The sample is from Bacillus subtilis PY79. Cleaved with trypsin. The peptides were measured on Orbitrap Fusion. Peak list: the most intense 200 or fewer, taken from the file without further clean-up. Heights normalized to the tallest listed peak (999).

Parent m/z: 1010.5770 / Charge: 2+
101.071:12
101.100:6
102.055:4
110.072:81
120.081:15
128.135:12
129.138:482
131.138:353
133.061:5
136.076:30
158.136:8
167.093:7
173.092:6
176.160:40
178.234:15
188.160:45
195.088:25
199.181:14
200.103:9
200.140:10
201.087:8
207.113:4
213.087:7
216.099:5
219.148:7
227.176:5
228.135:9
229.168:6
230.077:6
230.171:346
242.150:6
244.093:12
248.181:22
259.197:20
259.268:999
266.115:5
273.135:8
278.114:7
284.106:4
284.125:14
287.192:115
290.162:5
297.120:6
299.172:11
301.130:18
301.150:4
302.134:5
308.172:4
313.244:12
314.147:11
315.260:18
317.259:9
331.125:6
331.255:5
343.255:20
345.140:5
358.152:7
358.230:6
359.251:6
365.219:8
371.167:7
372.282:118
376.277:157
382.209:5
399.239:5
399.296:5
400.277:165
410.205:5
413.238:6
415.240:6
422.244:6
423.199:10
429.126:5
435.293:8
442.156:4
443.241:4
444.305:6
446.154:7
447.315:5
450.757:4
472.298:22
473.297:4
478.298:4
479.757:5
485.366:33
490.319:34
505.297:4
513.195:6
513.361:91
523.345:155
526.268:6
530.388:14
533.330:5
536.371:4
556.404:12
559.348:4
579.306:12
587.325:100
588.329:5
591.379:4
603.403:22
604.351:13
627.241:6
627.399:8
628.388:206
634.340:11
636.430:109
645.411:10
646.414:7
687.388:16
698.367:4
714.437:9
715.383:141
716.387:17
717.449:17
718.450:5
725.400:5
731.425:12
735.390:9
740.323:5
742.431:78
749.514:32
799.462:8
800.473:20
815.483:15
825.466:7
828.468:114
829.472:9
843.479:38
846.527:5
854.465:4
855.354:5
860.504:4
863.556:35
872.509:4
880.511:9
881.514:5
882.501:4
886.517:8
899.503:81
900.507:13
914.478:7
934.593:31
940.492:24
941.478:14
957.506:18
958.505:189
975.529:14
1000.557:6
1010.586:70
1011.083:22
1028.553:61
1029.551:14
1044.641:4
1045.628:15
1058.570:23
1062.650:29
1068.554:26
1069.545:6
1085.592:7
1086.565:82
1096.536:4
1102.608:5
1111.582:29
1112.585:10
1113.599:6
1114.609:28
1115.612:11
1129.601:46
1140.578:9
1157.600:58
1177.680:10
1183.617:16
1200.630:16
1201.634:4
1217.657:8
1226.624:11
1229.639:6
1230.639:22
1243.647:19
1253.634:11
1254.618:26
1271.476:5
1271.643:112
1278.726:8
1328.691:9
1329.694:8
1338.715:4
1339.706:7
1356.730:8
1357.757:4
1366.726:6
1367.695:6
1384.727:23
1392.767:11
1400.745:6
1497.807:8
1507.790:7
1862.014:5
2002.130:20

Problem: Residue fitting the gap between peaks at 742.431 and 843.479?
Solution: Observed 101.048, residue mass 101.048, matched to threonine (T).

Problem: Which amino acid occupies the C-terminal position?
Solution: The residue is lysine (K).

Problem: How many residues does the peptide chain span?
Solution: Its length is 14 residues.

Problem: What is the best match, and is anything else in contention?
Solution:
1. [TMT6plex]-GLIN[Deamidated]NTDQANIIFK[TMT6plex], almost certain

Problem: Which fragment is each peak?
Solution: 376.277 y1, 523.345 y2, 636.430 y3, 749.514 y4, 863.556 y5, 934.593 y6, 1062.650 y7, 1177.680 y8, 1278.726 y9, 1392.767 y10, 1507.790 y11, 287.192 b1, 400.277 b2, 513.361 b3, 628.388 b4, 742.431 b5, 843.479 b6, 958.505 b7, 1086.565 b8, 1157.600 b9, 1271.643 b10, 1384.727 b11, 1497.807 b12, 359.251 y1-NH3, 846.527 y5-NH3, 1045.628 y7-NH3, 725.400 b5-NH3, 825.466 b6-H2O, 940.492 b7-H2O, 941.478 b7-NH3, 1068.554 b8-H2O, 1140.578 b9-NH3, 1253.634 b10-H2O, 1254.618 b10-NH3, 1366.726 b11-H2O, 1367.695 b11-NH3, 259.197 a1, 372.282 a2, 485.366 a3, 714.437 a5, 815.483 a6, 1058.570 a8, 1129.601 a9, 1243.647 a10, 1356.730 a11, 1010.586 parent++, 199.181 int. LI-CO, 200.103 int. QA, 200.140 int. NI-CO, 216.099 int. NT, 227.176 int. LI, 228.135 int. NI, 230.077 int. N[Deamidated]N, 244.093 int. DQ, 299.172 int. ANI, 314.147 int. QAN, 331.125 int. N[Deamidated]NT, 345.140 int. TDQ, 446.154 int. N[Deamidated]NTD, 101.071 immonium Q, 120.081 immonium F, 230.171 cleaved tag, 128.135 reporter ion, 129.138 reporter ion, 131.138 reporter ion, 1011.083 parent++ isotope

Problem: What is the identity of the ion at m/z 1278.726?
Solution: The peak at m/z 1278.726 comes from y9, that is, the last 9 residues (TDQANIIFK), charge 1+.

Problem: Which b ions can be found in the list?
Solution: b1, b2, b3, b4, b5, b6, b7, b8, b9, b10, b11 and b12.

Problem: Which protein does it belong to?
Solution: Alkaline phosphatase 4 (phoA, P19406), residues 442 to 455.